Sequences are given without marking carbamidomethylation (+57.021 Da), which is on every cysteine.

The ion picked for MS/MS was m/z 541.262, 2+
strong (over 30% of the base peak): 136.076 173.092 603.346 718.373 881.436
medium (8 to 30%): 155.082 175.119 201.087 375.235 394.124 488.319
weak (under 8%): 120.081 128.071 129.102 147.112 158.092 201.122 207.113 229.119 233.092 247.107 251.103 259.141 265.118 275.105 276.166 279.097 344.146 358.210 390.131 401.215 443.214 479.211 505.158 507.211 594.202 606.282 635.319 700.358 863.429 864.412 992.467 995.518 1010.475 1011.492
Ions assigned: [(175.119, "y1+"), (276.166, "y2+"), (375.235, "y3+"), (488.319, "y4+"), (603.346, "y5+"), (718.373, "y6+"), (881.436, "y7+"), (1010.475, "y8+"), (201.087, "b2+"), (594.202, "b5+"), (158.092, "y1-NH3+"), (259.141, "y2-NH3+"), (358.210, "y3-NH3+"), (700.358, "y6-H2O+"), (863.429, "y7-H2O+"), (864.412, "y7-NH3+"), (992.467, "y8-H2O+"), (173.092, "a2+"), (201.122, "internal VT"), (229.119, "internal DI"), (251.103, "internal YD-CO"), (279.097, "internal YD"), (344.146, "internal DDI"), (394.124, "internal YDD"), (443.214, "internal DDIV"), (507.211, "internal YDDI"), (136.076, "imm Y")]
Sequence: AQ(deam)YDDIVTR
Match confidence: 99%
Chemical formula: C46H72N12O18
Cleavages seen: 8 of 8
Neutral mass: 1080.509 Da

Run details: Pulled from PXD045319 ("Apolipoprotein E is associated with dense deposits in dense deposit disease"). This one is from Homo sapiens. The sample: material: laser-microdissected glomeruli (FFPE kidney biopsy). The sample was digested using trypsin.